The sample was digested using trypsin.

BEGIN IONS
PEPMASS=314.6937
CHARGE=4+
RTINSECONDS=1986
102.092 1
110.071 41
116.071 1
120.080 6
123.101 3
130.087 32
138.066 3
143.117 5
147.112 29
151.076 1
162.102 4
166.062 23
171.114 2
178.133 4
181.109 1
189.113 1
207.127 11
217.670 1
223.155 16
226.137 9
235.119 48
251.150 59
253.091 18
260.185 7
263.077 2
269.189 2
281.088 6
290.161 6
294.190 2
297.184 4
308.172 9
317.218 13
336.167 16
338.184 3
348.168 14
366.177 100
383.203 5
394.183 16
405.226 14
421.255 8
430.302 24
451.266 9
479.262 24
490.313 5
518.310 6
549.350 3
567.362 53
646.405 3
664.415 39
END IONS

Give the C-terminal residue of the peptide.
The residue is lysine (K).

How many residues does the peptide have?
11 residues in total.

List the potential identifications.
LHDILPHLGIK (prob. 99%)

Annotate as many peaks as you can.
147.112: y1 +K | 317.218: y3 +GI | 430.302: y4 +L | 567.362: y5 +H | 664.415: y6 +P | 251.150: b2 +LH | 366.177: b3 +D | 479.262: b4 +I | 130.087: y1-NH3 | 348.168: b3-H2O | 223.155: a2 | 338.184: a3 | 451.266: a4 | 143.117: int LG-CO | 171.114: int LG | 235.119: int PH | 253.091: int HD | 308.172: int HLG | 405.226: int PHLG | 421.255: int HLGI | 518.310: int PHLGI | 110.071: Imm-H

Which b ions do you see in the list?
b2, b3 and b4.

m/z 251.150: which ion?
That's b2 at m/z 251.150, in other words the first 2 residues (LH), charge 1+.

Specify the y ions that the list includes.
y1, y3, y4, y5 and y6.